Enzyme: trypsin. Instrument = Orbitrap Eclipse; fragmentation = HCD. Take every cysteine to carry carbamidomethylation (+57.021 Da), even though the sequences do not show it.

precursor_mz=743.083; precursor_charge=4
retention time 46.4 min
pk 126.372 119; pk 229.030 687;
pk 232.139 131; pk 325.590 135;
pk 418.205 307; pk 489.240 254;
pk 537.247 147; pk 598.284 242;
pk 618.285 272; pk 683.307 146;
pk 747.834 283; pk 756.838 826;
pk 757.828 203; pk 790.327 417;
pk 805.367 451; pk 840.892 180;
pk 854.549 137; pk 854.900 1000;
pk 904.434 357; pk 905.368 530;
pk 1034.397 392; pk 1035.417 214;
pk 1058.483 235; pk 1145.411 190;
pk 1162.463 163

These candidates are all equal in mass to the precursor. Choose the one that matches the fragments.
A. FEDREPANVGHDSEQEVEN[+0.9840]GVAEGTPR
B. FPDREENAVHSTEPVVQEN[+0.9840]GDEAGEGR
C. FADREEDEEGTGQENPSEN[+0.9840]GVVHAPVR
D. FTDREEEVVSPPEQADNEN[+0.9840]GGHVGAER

Answer: B
Matches among the b and y ions: 1 for A, 15 for B, 0 for C and 0 for D.

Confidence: near certain, 99%
Peak assignments: 232.139 [y2], 418.205 [y4], 489.240 [y5], 537.247 [b14 3+], 598.284 [b10 2+], 618.285 [y6], 683.307 [b12-H2O 2+], 747.834 [b13-H2O 2+], 756.838 [b13 2+], 790.327 [y8], 805.367 [b14 2+], 854.900 [b15 2+], 904.434 [b16 2+], 905.368 [y9], 1034.397 [y10], 1058.483 [b9], 1162.463 [y11]